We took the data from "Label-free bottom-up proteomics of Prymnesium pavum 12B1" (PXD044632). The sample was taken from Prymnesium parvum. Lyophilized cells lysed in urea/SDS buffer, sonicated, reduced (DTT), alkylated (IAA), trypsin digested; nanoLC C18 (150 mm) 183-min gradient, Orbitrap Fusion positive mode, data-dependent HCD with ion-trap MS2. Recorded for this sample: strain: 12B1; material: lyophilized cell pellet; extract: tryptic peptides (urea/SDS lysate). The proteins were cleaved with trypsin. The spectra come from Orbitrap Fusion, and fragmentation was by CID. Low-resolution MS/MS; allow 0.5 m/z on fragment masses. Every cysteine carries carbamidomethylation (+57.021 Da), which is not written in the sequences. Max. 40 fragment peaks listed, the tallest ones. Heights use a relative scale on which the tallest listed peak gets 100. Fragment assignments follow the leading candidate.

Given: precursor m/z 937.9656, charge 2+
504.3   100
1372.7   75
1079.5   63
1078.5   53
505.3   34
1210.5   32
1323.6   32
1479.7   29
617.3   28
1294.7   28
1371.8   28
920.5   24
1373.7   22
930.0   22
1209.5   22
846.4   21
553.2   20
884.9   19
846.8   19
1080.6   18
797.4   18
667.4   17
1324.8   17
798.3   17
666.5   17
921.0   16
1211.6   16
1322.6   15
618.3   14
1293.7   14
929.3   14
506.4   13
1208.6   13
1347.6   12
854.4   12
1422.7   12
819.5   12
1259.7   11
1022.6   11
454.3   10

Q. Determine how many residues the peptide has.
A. Length: 18 residues.

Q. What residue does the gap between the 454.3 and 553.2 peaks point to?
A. Taking the difference yields 98.9, in agreement with valine (V), residue mass 99.1.

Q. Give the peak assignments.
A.
504.3  y4
617.3  y5 +L
819.5  y7 +SD
1078.5  y10 +GSD
1209.5  y11 +M
1322.6  y12 +I
454.3  b5
553.2  b6 +V
666.5  b7 +I
797.4  b8 +M
854.4  b9 +G
1371.8  b14
505.3  y4 13C
618.3  y5 13C

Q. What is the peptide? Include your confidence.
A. SPIVGVIMGSDSDLPTMR (very high, 99%)